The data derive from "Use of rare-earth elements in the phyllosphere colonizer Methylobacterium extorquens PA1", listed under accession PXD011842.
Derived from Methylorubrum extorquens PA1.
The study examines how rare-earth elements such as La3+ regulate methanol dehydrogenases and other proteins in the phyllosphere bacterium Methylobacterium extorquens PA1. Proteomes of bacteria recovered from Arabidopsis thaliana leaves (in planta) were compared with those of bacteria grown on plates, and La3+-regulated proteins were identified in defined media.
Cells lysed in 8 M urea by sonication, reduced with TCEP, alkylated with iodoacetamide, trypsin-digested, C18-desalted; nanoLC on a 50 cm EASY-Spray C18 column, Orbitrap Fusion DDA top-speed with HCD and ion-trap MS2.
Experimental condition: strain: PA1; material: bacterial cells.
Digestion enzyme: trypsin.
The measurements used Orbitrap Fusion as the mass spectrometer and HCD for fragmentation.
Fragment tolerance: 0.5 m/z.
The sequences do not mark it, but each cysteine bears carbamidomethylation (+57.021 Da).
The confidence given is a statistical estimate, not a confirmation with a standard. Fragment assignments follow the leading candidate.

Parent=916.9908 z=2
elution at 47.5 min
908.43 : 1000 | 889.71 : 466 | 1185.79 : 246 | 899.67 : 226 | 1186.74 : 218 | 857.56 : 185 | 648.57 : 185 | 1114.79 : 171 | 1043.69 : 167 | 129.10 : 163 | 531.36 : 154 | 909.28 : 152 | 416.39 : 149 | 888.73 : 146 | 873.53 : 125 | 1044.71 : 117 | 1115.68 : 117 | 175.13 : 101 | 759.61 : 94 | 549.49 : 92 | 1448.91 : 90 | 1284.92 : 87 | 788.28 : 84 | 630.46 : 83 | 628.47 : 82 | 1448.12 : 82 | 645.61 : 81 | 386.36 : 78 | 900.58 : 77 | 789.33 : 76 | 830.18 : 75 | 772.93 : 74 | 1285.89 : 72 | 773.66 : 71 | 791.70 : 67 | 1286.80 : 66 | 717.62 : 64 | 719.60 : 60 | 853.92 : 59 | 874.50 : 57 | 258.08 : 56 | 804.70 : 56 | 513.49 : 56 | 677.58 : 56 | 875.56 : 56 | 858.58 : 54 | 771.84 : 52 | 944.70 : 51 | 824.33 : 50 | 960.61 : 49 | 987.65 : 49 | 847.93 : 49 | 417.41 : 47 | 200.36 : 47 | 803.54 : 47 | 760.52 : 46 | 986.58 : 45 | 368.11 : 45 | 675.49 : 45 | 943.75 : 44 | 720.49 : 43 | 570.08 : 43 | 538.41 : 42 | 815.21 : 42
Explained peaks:
175.13  y1+
258.08  b3+
386.36  b4+
416.39  y3+
417.41  y3+ isotope
531.36  y4+ or b5-H2O+
549.49  b5+
630.46  b6-H2O+
645.61  y5-NH3+
648.57  b6+
719.60  b7+
759.61  y6+
760.52  y6+ isotope
773.66  b8-NH3+
824.33  y15++
873.53  y7+
874.50  y7+ isotope
908.43  precursor-H2O++
943.75  b10-NH3+
960.61  b10+
986.58  y8+
1043.69  y9+
1044.71  y9+ isotope
1114.79  y10+
1115.68  y10+ isotope
1185.79  y11+
1186.74  y11+ isotope
1284.92  y12+
1448.12  y13+
ID: EGAKYVAAGINPMDLKR
Confidence in the match: confident, 99%
Mods: none
Calculated monoisotopic mass: 1831.9615 Da
Bond coverage: 12 of 16
Neutral mass: 1831.967 Da